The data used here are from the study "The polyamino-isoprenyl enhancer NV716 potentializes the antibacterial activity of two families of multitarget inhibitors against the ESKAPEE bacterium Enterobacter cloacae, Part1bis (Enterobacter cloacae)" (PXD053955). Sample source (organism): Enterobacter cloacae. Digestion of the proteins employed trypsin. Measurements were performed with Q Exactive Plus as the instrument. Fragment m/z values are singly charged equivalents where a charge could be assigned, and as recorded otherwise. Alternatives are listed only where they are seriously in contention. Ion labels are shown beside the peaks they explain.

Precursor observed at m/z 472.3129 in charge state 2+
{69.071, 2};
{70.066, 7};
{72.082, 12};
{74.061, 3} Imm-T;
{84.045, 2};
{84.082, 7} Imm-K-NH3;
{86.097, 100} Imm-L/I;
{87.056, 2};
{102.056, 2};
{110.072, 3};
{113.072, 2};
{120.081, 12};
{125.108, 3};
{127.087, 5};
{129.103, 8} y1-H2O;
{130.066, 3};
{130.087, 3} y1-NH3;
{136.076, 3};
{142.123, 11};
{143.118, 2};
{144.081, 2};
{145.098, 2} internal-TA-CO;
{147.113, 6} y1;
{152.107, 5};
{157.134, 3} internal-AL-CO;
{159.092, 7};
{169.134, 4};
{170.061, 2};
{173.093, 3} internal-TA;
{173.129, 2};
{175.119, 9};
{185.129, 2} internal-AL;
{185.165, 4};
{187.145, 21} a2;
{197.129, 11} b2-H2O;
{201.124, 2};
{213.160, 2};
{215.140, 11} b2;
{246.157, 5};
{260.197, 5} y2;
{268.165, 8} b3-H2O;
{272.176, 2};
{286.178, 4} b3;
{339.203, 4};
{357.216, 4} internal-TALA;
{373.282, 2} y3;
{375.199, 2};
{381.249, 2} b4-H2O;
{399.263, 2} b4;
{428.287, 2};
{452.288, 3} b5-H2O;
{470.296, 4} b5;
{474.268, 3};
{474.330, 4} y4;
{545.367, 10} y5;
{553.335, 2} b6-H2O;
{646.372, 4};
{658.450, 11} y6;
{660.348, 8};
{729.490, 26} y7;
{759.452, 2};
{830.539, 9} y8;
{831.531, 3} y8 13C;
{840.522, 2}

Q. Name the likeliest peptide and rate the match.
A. LTALATLLK
How sure: very high, 99%

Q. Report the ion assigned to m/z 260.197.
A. m/z 260.197 is assigned as y2, that is, the last 2 residues (LK), charge 1+.